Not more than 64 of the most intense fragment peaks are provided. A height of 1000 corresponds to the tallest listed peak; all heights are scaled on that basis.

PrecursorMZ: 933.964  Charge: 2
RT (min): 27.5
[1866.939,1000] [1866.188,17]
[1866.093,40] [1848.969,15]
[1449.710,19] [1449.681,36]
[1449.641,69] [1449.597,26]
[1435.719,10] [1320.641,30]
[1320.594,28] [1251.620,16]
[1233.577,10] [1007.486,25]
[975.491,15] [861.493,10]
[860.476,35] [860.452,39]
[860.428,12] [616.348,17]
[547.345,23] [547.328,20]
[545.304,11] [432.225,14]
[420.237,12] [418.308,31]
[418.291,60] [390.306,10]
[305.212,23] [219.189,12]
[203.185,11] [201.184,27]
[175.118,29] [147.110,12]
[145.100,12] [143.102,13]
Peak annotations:
- 175.12: y1
- 432.23: y3
- 545.30: y4
- 616.35: y5
- 860.48: y7
- 975.49: y8
- 1233.58: y10
- 1320.59: y11
- 1449.64: y12
- 418.29: b1
- 547.35: b2
- 1007.49: b6
- 1251.62: b8
- 1435.72: b10
- 390.31: a1
- 1866.94: precursor
- 305.21: tag ion
Proposed sequence: [iTRAQ8plex]-IESEEDMLALQER
Reliability: firm
Molecular formula: C71[13C]7H131N20[15N]O29S; Calculated mass: 1865.9347 Da; Residues whose order the peaks leave open: M7-L8, Q11-E12

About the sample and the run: The biological material was derived from Arachis hypogaea. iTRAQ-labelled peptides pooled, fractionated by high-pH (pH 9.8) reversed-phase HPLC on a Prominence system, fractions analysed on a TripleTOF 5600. Conditions of this sample: run type: fraction series; material: shell; extract: high-pH reversed-phase peptide fraction; itraq channels: mixed treatment conditions. Digestion was done with trypsin. The mass spectrometer was TripleTOF 5600.